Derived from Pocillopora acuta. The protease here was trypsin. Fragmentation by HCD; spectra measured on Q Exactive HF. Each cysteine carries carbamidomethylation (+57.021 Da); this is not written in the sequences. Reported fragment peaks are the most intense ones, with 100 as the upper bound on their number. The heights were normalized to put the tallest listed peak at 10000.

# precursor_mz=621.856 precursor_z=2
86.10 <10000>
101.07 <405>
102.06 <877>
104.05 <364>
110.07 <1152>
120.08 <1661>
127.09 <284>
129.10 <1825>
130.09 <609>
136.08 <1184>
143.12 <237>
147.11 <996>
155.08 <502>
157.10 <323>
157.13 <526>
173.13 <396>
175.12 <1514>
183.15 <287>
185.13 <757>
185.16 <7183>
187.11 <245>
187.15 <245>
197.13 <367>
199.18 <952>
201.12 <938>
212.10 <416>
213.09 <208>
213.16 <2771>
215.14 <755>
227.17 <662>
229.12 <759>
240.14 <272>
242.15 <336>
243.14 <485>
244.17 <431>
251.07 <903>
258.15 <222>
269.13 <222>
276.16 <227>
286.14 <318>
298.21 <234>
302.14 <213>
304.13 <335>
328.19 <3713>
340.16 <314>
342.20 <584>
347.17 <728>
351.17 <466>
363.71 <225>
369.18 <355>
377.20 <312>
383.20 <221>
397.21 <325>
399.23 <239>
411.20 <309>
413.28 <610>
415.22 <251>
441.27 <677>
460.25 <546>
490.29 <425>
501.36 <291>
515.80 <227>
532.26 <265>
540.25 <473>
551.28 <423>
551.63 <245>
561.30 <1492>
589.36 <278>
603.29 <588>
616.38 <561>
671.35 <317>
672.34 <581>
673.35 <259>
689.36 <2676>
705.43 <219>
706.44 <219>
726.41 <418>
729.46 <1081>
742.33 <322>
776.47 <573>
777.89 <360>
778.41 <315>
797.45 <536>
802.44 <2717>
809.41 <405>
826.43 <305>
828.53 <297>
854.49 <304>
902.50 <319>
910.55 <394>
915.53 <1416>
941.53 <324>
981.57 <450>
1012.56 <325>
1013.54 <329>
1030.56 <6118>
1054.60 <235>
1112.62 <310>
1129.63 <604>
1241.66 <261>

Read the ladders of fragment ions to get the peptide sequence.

The precursor appears at m/z 621.856 with charge 2+; its neutral mass is 1241.697 Da.

Start at 19.018 (water plus a proton) and follow the y series from the C-terminus:
y1 175.12: +156.10 = R
y3 347.17: +172.05 = a gap that may be D + G (this step gives no order)
y4 460.25: +113.08 = L/I
y5 561.30: +101.05 = T
y6 689.36: +128.06 = Q
y7 802.44: +113.08 = L/I
y8 915.53: +113.09 = L/I
y9 1030.56: +115.03 = D
End of the y ladder to MH+: 212.14 = a gap that may be L/I + V (this step gives no order)

b series (read from the N-terminus; start 1.007, a proton):
b2 213.16: +212.15 = a gap that may be L/I + V (this step gives no order)
b3 328.19: +115.03 = D
b4 441.27: +113.08 = L/I

Result: (212.15 Da)DLLQTL(172.05 Da)R, incomplete where a mass is shown. I and L are not distinguished.

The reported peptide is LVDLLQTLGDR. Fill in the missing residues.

The gap of 212.15 is LV, calculated 212.152.
The gap of 172.05 is GD, calculated 172.048.
Whole peptide: calculated 1241.698 Da, measured 1241.697.

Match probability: 0.99
Fragment annotation: 175.12 (y1) | 347.17 (y3) | 460.25 (y4) | 561.30 (y5) | 689.36 (y6) | 802.44 (y7) | 915.53 (y8) | 1030.56 (y9) | 213.16 (b2) | 328.19 (b3) | 441.27 (b4) | 671.35 (y6-H2O) | 672.34 (y6-NH3) | 185.16 (a2) | 413.28 (a4) | 187.15 (int(TL-CO)) | 197.13 (int(TL-H2O)) | 199.18 (int(LL-CO)) | 201.12 (int(DL-CO)) | 215.14 (int(TL)) | 227.17 (int(LL)) | 229.12 (int(DL)) | 242.15 (int(LQ)) | 342.20 (int(DLL)) | 86.10 (imm. L/I) | 101.07 (imm. Q)
Another precursor seems to contribute: LVPGGGAAEMALAHVLTEK (3+, m/z 622.00): 147.11 (y1) | 377.20 (y3) | 490.29 (y4) | 589.36 (y5) | 797.45 (y7) | 981.57 (y9) | 1112.62 (y10) | 1241.66 (y11)